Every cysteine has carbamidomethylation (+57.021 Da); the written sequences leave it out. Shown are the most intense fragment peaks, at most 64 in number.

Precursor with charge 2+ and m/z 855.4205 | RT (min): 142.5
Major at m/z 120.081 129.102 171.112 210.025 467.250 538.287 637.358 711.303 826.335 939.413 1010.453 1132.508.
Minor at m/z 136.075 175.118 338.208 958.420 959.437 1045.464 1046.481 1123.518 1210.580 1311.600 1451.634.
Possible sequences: {"VALDTSIALDGYDSNR": 0.99}
Modifications: none
Calculated mass: 1708.8268 Da
Precursor error: -0.2 ppm
Bonds covered: 9 of 15
Protein: Sulfate adenylyltransferase subunit 1 (cysNC, Q88NA8)
Protein positions: 396-411
Organism: Pseudomonas putida
Stretches of unproven order: V1-A2, L3-D4, G11-N15
Peak identities: 1010.453: y9, 826.335: y7, 939.413: y8, 711.303: y6, 171.112: b2, 1210.580: y11, 1123.518: y10, 175.118: y1, 136.075: imm. Y, 1311.600: y12

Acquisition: This sample is of Pseudomonas putida KT2440 origin. Sample details: strain: PaW85 (KT2440 isogenic); material: whole cells; genotype: wild type; medium: M9 glucose + casamino acids; time: mid-log phase. The protease used was trypsin. Instrument = LTQ Orbitrap XL.